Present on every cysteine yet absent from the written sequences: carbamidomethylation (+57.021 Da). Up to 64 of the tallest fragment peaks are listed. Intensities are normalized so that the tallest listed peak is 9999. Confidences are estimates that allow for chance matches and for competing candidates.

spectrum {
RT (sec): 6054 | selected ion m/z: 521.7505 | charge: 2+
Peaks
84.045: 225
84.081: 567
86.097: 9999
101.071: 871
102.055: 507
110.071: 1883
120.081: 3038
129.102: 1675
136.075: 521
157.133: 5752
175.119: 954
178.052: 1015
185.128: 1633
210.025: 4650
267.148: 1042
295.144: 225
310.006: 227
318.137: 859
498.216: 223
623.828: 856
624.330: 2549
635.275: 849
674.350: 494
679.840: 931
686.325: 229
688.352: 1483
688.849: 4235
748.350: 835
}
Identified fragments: 175.119 y1 +R, 498.216 y3 +CY, 635.275 y4 +H, 318.137 y4++, 748.350 y5 +L, 295.144 b2 +FF, 267.148 a2, 86.097 Imm-L/I, 110.071 Imm-H, 120.081 Imm-F, 136.075 Imm-Y
Putative peptide: FFLHCYR
Certainty: fairly high
Chemical formula: C50H67N13O10S
Calculated monoisotopic mass: 1041.4855 Da
Precursor error: +0.9 ppm
Matched intensity: 42%
Cleavages seen: 4 of 6
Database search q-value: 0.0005
Observed mass: 1041.486 Da
Residues whose order the peaks leave open: C5-Y6

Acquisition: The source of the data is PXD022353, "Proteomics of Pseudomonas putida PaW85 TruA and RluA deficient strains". Species: Pseudomonas putida KT2440. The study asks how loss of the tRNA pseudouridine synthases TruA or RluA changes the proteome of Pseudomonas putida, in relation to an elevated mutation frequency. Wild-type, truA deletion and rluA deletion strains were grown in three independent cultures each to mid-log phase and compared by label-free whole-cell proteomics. Recorded for this sample: strain: PaW85 (KT2440 isogenic); material: whole cells; genotype: wild type; medium: M9 glucose + casamino acids; time: mid-log phase. Digestion of the proteins employed trypsin. Acquisition instrument: LTQ Orbitrap XL.